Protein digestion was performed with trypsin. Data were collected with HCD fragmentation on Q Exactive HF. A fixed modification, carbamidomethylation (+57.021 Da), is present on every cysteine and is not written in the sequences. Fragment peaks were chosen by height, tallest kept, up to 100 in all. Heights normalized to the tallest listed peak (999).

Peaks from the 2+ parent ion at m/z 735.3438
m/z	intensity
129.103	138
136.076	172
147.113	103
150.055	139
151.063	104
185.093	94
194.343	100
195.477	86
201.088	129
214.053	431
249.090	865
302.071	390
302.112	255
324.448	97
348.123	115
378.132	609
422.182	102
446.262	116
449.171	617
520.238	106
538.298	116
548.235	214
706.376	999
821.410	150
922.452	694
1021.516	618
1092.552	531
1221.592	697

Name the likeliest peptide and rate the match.
TM(ox)EAVTDPYAVEK
ID confidence: 0.99

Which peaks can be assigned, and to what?
129.10 (y1-H2O); 136.08 (imm. Y); 147.11 (y1); 185.09 (b2-CH4SO); 201.09 (internal EA); 249.09 (b2); 348.12 (internal M(ox)EA); 378.13 (b3); 446.26 (y4); 449.17 (b4); 548.24 (b5); 706.38 (y6); 821.41 (y7); 922.45 (y8); 1021.52 (y9); 1092.55 (y10); 1221.59 (y11)

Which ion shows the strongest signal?
At m/z 706.376: y6, corresponding to the last 6 residues (PYAVEK), charge 1+.

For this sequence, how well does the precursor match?
Computed m/z 735.3451, giving -1.7 ppm error.